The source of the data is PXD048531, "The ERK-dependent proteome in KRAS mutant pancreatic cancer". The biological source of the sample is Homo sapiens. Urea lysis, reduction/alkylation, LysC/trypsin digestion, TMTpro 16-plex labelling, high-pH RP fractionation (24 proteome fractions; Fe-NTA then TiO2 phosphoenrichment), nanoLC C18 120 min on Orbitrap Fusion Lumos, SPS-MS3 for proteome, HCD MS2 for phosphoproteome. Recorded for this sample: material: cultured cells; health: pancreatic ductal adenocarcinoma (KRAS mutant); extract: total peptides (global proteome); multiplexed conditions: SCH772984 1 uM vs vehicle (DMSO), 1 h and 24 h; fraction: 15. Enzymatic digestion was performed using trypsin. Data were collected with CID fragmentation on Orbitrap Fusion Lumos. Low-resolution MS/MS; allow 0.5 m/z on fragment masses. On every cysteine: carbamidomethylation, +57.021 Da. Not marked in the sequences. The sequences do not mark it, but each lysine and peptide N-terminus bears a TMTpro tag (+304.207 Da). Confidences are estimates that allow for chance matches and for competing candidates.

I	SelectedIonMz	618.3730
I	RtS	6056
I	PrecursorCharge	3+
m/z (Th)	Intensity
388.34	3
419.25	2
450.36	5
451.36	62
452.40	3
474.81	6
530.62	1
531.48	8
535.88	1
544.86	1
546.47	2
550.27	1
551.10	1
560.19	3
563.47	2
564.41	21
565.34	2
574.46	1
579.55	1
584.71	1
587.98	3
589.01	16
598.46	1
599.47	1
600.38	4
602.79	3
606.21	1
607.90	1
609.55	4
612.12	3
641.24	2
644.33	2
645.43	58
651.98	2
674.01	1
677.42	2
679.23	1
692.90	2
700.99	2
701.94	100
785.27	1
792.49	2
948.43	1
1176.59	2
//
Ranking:
* NPTPAYLDLLK, probability 99%
Molecular formula: C74[13C]14H143N15[15N]4O23; Calculated monoisotopic mass: 1852.0955 Da; Error: +0.9 ppm; Bond coverage: 5 of 10; Organism: Homo sapiens
Interpreted peaks:
451.36 y1
452.40 y1 isotope
474.81 b6++
531.48 b7++
546.47 y2-H2O
564.41 y2
565.34 y2 isotope
589.01 b8++
600.38 b3-NH3
645.43 b9++
677.42 y3
692.90 b10-H2O++
701.94 b10++
792.49 y4
1176.59 b8